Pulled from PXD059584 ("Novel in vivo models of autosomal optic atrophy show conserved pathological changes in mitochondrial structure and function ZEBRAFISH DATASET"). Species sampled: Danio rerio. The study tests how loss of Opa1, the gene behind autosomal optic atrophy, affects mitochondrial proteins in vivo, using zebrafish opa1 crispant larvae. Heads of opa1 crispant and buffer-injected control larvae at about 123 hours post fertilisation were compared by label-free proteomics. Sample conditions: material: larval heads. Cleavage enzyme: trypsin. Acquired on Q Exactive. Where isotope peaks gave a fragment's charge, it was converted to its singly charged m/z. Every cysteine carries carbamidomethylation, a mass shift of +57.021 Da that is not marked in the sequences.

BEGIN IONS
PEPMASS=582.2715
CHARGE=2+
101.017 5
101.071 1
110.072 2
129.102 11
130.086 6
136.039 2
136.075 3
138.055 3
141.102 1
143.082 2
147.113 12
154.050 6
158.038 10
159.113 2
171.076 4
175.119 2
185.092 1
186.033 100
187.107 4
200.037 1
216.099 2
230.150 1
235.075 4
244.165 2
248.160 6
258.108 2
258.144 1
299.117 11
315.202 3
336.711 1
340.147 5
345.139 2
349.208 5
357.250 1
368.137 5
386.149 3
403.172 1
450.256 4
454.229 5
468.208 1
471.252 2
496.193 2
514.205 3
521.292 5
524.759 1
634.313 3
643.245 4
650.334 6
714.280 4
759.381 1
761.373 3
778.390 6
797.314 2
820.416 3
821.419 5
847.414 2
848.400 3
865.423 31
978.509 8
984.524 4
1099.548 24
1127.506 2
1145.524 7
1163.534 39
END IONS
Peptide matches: {"ADTEPEARM(ox)K": 0.85}
Chemical formula: C46H78N14O19S | Monoisotopic mass: 1162.5288 Da | Mass error: -0.3 ppm | Intensity explained: 23% | Backbone bonds with an ion: 4 of 9 | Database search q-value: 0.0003 | Neutral mass: 1162.528 Da | Residues the ladder does not order: A1-P5, R8-M9
Peak assignments: 129.102 [y1-18] | 130.086 [y1-17] | 147.113 [y1] | 230.150 [y2-64] | 450.256 [y3] | 514.205 [b5] | 521.292 [y4] | 643.245 [b6] | 650.334 [y5] | 714.280 [b7] | 1163.534 [precursor]